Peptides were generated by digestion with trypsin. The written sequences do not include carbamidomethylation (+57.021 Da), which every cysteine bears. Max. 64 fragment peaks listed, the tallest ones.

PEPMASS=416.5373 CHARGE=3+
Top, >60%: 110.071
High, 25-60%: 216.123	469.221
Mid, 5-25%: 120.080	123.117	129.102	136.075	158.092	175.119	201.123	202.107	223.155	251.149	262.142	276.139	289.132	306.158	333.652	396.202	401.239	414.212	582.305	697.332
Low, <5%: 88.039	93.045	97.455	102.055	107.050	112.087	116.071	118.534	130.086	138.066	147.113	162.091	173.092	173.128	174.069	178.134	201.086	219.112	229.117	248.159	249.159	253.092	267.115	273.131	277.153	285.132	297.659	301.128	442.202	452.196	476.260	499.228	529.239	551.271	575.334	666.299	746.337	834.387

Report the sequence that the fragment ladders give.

The precursor's neutral mass is 1246.590 Da, given m/z 416.5373 and charge 3+.

In the y series, reading runs from the C-terminus and begins at water plus a proton (19.018):
y1 175.119: +156.101 = R
y2 306.158: +131.039 = M
y3 469.221: +163.063 = Y
y4 582.305: +113.084 = L/I
y5 697.332: +115.027 = D
y6 834.387: +137.055 = H
Subtract the last y ion from the whole peptide (MH+): 413.21 = an open gap

b ions in order from the N-terminus, measured from a proton (1.007):
b2 251.149: +250.142 = a gap, perhaps H + L/I
b3 414.212: +163.063 = Y
b4 551.271: +137.059 = H
b5 666.299: +115.028 = D

Result: {250.142}YHDLYMR, incomplete where a mass is shown. Mass does not tell L from I, so L stands for either.

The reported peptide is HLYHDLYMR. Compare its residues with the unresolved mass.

The gap of 250.142 is HL, calculated 250.143.
The peptide's calculated mass is 1246.592 Da.

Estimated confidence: almost certain, 99%
Peak annotations:
- imm(D), 88.039
- imm(H), 110.071
- imm(R-NH3), 112.087
- imm(Y), 136.075
- y1-NH3, 158.092
- y1, 175.119
- int DL-CO, 201.123
- a2, 223.155
- int DL, 229.117
- int LY-CO, 249.159
- b2, 251.149
- int HD, 253.092
- b4++, 276.139
- int LY, 277.153
- y2-NH3, 289.132
- int YH, 301.128
- y2, 306.158
- b5++, 333.652
- b3-H2O, 396.202
- b3, 414.212
- y3-NH3, 452.196
- y3, 469.221
- y7++, 499.228
- int LYHD, 529.239
- b4, 551.271
- y4, 582.305
- b5, 666.299
- y5, 697.332
- y6, 834.387